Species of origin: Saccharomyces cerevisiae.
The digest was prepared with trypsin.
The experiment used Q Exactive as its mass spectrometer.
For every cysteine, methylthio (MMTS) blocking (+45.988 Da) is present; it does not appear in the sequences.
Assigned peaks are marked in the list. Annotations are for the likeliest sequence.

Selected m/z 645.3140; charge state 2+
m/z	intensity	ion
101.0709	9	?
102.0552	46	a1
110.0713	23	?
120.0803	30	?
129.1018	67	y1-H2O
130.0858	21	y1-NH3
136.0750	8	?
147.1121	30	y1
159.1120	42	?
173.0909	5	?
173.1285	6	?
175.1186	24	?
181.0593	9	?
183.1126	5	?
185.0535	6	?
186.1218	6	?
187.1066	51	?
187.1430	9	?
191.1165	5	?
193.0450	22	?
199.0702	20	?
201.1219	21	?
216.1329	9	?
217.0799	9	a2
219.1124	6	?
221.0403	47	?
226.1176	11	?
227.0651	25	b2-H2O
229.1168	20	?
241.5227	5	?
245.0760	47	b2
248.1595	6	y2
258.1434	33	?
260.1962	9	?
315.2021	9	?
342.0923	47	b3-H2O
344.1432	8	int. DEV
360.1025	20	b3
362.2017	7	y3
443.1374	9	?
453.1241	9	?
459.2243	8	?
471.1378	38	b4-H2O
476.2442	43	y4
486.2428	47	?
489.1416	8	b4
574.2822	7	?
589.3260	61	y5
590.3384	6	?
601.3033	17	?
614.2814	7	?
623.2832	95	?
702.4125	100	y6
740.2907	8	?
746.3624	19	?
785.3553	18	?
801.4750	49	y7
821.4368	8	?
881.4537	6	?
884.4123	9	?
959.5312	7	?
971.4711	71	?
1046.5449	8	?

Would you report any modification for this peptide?
No reportable modification.

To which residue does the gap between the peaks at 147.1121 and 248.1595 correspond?
Peak-to-peak difference 101.0474; matches threonine (T), residue mass 101.0477.

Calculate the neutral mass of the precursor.
With 1.00728 as the proton mass, (m/z − 1.00728) × 2 = 1288.613 Da.

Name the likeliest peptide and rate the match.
{"EDDEVLLNNTK": "99%"}